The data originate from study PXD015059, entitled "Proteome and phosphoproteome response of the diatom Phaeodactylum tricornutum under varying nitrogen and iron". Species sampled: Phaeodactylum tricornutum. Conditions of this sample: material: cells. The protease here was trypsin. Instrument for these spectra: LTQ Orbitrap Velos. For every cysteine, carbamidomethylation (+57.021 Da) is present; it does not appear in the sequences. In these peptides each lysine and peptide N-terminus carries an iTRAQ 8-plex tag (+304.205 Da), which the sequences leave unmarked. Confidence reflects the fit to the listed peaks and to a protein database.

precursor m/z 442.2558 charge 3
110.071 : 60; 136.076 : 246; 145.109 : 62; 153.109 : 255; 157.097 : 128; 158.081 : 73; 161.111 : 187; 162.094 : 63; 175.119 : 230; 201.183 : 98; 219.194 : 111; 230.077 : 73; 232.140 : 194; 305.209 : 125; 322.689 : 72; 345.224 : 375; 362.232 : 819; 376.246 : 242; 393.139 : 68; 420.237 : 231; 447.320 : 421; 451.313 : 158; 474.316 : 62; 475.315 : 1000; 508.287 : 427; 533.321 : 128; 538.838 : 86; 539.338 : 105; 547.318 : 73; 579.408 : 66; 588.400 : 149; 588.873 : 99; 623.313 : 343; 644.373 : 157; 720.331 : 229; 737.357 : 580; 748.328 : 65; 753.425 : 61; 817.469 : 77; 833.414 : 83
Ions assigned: 175.119 = y1 +R | 232.140 = y2 +G | 345.224 = y3 +L | 508.287 = y4 +Y | 623.313 = y5 +D | 737.357 = y6 +N | 362.232 = b1 +G | 475.315 = b2 +L | 588.400 = b3 +L | 817.469 = b5 +ND | 720.331 = y6-NH3 | 833.414 = y7-NH3 | 447.320 = a2 | 230.077 = internal ND | 393.139 = internal NDY | 136.076 = imm. Y
Possible peptides:
* GLLNDYLGR (confidence 0.99)
Calculated monoisotopic mass: 1323.7454 Da; Share of listed intensity explained: 66%; Bonds covered: 8 of 8; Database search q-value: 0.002